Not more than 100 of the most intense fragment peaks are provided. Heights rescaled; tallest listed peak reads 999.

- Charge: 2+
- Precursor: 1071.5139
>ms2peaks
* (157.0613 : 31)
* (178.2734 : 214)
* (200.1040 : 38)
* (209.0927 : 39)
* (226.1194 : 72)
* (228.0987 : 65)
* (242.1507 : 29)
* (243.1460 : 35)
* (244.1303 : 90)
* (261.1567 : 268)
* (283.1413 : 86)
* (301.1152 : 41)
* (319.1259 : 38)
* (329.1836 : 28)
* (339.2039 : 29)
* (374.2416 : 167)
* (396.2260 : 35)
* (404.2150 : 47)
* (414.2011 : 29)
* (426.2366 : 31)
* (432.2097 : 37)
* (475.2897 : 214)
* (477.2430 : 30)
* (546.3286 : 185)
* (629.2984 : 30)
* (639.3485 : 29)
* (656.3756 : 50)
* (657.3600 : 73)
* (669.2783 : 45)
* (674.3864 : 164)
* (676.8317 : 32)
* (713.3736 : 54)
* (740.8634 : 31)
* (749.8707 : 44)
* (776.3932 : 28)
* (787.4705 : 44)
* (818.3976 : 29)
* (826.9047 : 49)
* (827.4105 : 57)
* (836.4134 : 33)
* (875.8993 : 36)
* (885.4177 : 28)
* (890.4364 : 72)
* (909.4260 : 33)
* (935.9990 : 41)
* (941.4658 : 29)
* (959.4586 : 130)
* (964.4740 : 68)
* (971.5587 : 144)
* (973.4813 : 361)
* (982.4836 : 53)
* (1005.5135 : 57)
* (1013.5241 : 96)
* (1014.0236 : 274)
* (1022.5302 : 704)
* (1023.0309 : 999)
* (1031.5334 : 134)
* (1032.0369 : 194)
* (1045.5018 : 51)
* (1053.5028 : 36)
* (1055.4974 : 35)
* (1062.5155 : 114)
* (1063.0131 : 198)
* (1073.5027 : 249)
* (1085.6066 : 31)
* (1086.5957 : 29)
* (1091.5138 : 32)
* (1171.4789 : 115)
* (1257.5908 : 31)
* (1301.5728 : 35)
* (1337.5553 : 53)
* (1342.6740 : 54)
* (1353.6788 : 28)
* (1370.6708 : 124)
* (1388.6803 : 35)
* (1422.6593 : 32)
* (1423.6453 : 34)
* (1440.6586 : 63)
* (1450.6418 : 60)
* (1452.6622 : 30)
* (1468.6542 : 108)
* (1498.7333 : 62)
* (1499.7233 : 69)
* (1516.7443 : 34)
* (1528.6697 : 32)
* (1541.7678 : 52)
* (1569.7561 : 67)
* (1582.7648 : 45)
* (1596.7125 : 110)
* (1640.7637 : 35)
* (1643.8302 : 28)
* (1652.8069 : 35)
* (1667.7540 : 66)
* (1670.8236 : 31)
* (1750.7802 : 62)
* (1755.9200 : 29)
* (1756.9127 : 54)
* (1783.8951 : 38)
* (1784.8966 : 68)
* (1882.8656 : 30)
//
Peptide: SSSGLQSSRS(+79.97)NPSIQATLNK (prob. 0.75); else SSSGLQS(+79.97)SRSNPSIQATLNK (prob. 0.20); else SSSGLQSS(+79.97)RSNPSIQATLNK (prob. 0.05)
The peaks do not settle the modification site.
Precursor neutral mass: 2141.013 Da
Annotation (top candidate): 261.1567 y(2), 374.2416 y(3), 475.2897 y(4), 546.3286 y(5), 674.3864 y(6), 787.4705 y(7), 971.5587 y(9), 1085.6066 y(10), 1582.7648 y(14), 319.1259 b(4), 432.2097 b(5), 890.4364 b(9), 1171.4789 b(11), 1468.6542 b(14), 1596.7125 b(15), 1667.7540 b(16), 243.1460 y(2)-H2O, 244.1303 y(2)-NH3, 656.3756 y(6)-H2O, 657.3600 y(6)-NH3, 157.0613 b(2)-H2O, 301.1152 b(4)-H2O, 414.2011 b(5)-H2O, 629.2984 b(7)-H2O, 959.4586 b(10)-H3PO4, 1073.5027 b(11)-H3PO4, 1257.5908 b(13)-H3PO4, 1337.5553 b(13)-H2O, 669.2783 b(13)-H2O(2+), 1370.6708 b(14)-H3PO4, 1450.6418 b(14)-H2O, 1498.7333 b(15)-H3PO4, 749.8707 b(15)-H3PO4(2+), 1569.7561 b(16)-H3PO4, 1670.8236 b(17)-H3PO4, 1750.7802 b(17)-H2O, 875.8993 b(17)-H2O(2+), 1783.8951 b(18)-H3PO4, 404.2150 a(5), 1440.6586 a(14), 1022.5302 prec-H3PO4(2+), 1062.5155 prec-H2O(2+), 1063.0131 prec-NH3(2+), 200.1040 internal QA, 242.1507 internal LQ, 329.1836 internal LQS, 426.2366 internal PSIQ, 1023.0309 prec-H3PO4(2+) M+1, 1086.5957 y(10) M+1, 1499.7233 b(15)-H3PO4 M+1, 1784.8966 b(18)-H3PO4 M+1

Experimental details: The study covers Saccharomyces cerevisiae and Homo sapiens. Sample details: extract: phosphopeptides (Fe(III)-IMAC enrichment). MS/MS acquired on Orbitrap Fusion Lumos.